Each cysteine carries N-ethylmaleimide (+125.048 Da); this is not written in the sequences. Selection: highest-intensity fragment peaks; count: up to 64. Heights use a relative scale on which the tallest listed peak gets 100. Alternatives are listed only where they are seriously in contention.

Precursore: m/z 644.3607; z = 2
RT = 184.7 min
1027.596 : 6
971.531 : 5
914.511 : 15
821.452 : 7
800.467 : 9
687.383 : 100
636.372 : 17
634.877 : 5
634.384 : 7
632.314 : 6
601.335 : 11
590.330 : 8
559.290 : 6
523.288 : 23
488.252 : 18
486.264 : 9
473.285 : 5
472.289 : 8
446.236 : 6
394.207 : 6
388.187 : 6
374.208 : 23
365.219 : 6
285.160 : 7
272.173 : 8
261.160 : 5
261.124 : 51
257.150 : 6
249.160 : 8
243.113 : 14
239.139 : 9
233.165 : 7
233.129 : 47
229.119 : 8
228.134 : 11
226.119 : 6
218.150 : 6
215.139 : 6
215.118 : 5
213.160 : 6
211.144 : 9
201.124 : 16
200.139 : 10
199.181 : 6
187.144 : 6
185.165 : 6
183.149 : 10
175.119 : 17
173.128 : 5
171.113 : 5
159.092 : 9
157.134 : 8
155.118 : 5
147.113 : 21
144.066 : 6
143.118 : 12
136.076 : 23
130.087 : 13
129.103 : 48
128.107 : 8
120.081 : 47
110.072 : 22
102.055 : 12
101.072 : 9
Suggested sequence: [+42.0106]-AFLNIPPAQFK - 85%
Mods: acetylation on the N-terminus; Formula: C63H94N14O15; Monoisotopic mass: 1286.7023 Da; Cleavages seen: 6 of 10; Taxon: Drosophila melanogaster
Identified fragments: 147.11 [y1] | 590.33 [y5] | 687.38 [y6] | 800.47 [y7] | 914.51 [y8] | 1027.60 [y9] | 261.12 [b2] | 374.21 [b3] | 488.25 [b4] | 601.34 [b5] | 129.10 [y1-H2O] | 130.09 [y1-NH3] | 243.11 [b2-H2O] | 233.13 [a2] | 183.15 [IP-CO internal] | 200.14 [LN-CO internal] | 211.14 [IP internal] | 228.13 [LN internal] | 233.17 [FL-CO internal] | 261.16 [FL internal] | 394.21 [PPAQ internal] | 101.07 [imm Q] | 120.08 [imm F]

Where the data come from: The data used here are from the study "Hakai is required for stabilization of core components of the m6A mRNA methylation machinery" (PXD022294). The sample was taken from Drosophila melanogaster. Experimental condition: strain: S2R+; material: cells; genotype: control knockdown (lacZ dsRNA). Protein digestion was performed with trypsin. Instrument and fragmentation method: Q Exactive Plus, HCD.